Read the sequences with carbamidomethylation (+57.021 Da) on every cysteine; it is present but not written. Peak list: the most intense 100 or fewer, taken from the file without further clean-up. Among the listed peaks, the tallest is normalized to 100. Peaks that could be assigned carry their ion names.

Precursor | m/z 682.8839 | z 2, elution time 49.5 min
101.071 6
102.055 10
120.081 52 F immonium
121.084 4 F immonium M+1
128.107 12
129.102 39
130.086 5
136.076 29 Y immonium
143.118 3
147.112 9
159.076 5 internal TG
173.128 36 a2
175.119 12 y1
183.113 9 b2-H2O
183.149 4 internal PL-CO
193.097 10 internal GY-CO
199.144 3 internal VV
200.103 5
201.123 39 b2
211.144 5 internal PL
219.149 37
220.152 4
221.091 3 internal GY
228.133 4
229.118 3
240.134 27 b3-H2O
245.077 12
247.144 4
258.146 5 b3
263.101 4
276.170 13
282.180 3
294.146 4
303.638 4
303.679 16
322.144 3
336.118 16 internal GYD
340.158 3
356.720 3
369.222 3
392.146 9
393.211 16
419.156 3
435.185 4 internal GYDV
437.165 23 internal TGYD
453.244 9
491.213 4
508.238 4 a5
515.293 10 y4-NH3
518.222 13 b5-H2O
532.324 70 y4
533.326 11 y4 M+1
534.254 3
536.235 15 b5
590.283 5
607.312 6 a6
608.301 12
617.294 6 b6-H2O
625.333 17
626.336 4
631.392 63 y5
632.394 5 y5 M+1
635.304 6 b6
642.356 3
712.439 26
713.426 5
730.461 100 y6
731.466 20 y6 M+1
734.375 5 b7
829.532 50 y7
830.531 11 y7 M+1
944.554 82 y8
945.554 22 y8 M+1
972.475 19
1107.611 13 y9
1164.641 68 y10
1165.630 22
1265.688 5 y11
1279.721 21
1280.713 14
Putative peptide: VTGYDVVVPLFR [99%]
Mods: none
Calculated monoisotopic mass: 1363.7500 Da
Precursor mass error: +2.4 ppm
Matched intensity: 68%
Observed mass: 1363.753 Da
Order taken from the database: P9-F11

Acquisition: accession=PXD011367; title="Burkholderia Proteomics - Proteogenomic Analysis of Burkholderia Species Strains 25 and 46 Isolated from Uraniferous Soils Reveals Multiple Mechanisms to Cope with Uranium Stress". The biological material was derived from Burkholderia sp. H5.7(2011). The sample: strain: SRS-46; genome: SAMN08567954; material: cells; treatment: untreated (no uranium); dose: 0 µM uranium; time: 1 day; medium: 4 M medium with 0.04% yeast extract. Protease for the digest: trypsin. Spectra from Q Exactive.